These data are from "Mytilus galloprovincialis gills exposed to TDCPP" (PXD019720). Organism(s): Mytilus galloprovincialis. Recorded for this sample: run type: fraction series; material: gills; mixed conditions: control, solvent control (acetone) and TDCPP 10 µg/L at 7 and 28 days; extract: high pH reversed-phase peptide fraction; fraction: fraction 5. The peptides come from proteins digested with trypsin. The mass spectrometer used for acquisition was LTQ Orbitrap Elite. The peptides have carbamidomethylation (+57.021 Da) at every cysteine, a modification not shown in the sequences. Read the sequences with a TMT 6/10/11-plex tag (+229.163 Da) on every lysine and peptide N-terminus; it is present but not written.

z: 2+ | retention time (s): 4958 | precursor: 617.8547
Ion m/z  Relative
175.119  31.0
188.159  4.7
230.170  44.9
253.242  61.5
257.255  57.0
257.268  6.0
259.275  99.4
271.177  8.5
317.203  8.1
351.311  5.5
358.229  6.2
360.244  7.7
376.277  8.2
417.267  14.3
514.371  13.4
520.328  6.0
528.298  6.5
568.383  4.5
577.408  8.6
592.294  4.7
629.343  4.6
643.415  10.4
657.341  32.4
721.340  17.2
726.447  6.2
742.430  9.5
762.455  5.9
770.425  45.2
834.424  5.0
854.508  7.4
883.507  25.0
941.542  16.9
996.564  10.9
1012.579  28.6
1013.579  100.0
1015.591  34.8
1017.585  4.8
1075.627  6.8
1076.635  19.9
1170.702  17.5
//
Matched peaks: y1 +R 175.119, y4 +LII 514.371, y5 +E 643.415, b1 +S 317.203, b3 +QM(ox) 592.294, b4 +E 721.340, b5 +L 834.424, y2-NH3 271.177, y6-CH4SO 726.447, y7-CH4SO 854.508, b3-CH4SO 528.298, b4-CH4SO 657.341, b5-CH4SO 770.425, b6-CH4SO 883.507, a2 417.267, whole tag 230.170
Plausible peptides:
1) SQM(ox)ELIIR (fairly confident)
PTMs: oxidation on M3 | Elemental formula: C50[13C]4H96N13[15N]O16S | Theoretical neutral mass: 1233.6954 Da | Precursor mass error: -0.4 ppm | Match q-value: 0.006 | Protein match: aspartate transaminase (MGAL_10B042773, A0A8B6GLQ5) | Neutral mass: 1233.695 Da